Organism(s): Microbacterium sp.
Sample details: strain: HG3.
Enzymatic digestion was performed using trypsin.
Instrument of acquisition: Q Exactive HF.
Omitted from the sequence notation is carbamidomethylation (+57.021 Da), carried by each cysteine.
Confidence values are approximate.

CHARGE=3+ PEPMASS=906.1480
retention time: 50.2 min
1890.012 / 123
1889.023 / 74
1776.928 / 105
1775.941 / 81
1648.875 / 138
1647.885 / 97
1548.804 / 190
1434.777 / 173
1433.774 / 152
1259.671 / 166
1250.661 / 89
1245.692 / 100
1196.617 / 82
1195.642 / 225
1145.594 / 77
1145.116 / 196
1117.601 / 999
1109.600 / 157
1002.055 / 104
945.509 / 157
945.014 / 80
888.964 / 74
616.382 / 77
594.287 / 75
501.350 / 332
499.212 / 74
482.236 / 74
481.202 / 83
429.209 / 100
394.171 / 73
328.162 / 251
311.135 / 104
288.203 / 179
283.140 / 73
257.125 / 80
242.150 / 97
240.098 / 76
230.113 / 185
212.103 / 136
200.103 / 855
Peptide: AQQTANTILQVDSTKPQFEDVKVR
Est. probability: 99%
Close rivals: none
Chemical formula: C117H194N34O40
Bonds covered: 12 of 23
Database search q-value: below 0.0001
Observed mass: 2715.422 Da
Ions assigned: y9 1117.601, b2 200.103, y4 501.350, b3 328.162, y13 1548.804, internal QT 230.113, y12 M+1 1434.777, y16++ M+1 945.509, y12 1433.774, y14 M+1 1648.875, internal QT-H2O 212.103, y16 M+1 1890.012, b3-NH3 311.135, b4 429.209, y10 1245.692, internal LQ 242.150, y14 1647.885, y22-NH3++ 1250.661, y15 1775.941, internal QQ 257.125, y16++ 945.014, y5 616.382, y16 1889.023, b5-H2O 482.236